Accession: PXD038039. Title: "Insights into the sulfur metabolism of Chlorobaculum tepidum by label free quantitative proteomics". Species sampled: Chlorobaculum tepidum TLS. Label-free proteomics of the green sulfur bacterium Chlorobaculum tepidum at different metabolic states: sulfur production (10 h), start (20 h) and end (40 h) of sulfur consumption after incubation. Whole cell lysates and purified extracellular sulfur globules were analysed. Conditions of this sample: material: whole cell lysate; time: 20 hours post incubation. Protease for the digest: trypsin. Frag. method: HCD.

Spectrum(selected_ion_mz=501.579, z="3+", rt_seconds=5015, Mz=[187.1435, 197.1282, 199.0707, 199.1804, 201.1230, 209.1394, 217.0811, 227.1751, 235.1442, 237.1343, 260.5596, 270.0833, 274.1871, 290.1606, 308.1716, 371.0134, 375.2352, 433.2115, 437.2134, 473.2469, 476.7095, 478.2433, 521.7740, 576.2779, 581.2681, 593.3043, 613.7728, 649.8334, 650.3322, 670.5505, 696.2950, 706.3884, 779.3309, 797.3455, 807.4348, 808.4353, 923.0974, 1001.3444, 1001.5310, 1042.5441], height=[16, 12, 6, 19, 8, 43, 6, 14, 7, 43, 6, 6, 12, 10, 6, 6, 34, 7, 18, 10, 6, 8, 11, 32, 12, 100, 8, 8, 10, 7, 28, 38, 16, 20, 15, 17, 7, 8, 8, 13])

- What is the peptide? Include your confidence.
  {"HVAESGDTIW(+31.99)TVR": "fairly confident"}

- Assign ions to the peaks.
  internal ES-H2O 199.0707
internal TV 201.1230
a2 209.1394
internal ES 217.0811
b2 237.1343
y2 274.1871
b3-H2O 290.1606
b3 308.1716
y3 375.2352
internal TIW(+31.99) 433.2115
b4 437.2134
y4-NH3 576.2779
b6 581.2681
y4 593.3043
b7 696.2950
y5 706.3884
b8-H2O 779.3309
b8 797.3455
y6 807.4348